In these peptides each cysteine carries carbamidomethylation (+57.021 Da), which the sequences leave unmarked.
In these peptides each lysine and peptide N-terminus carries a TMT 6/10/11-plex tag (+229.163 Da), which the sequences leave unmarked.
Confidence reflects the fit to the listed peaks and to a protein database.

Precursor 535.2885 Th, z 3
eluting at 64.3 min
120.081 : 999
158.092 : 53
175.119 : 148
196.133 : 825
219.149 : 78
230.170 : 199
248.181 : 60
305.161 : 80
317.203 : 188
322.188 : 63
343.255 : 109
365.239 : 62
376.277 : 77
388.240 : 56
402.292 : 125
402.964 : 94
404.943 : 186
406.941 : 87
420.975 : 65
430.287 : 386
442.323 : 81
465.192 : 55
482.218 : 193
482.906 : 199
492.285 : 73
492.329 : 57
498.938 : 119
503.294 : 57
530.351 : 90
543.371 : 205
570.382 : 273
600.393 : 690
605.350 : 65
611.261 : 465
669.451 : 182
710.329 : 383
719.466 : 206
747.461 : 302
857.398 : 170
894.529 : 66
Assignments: Imm-F = 120.08; y1-17 = 158.09; y1 = 175.12; tag ion = 230.17; y2-17 = 305.16; b1 = 317.20; y2 = 322.19; a2 = 402.29; b2 = 430.29; y3-17 = 465.19; y3 = 482.22; b3 = 543.37; b4 = 600.39; y4 = 611.26; y5 = 710.33; a5 = 719.47; b5 = 747.46; y6 = 857.40; b6 = 894.53
Possible identities:
1. SIIGFFVECFR (99%)
Calculated monoisotopic mass: 1602.8431 Da
Mass error: +0.3 ppm
Explained intensity: 63%
Bond coverage: 10 of 10
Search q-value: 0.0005
Protein match: A-type potassium channel modulatory protein DPP6 (Dpp6, P46101)
Location: 832-842
Measured neutral mass: 1602.844 Da

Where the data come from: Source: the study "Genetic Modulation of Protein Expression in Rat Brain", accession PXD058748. Sample source (organism): Rattus norvegicus. The protease here was trypsin. Instrument = Orbitrap Fusion; fragmentation = HCD.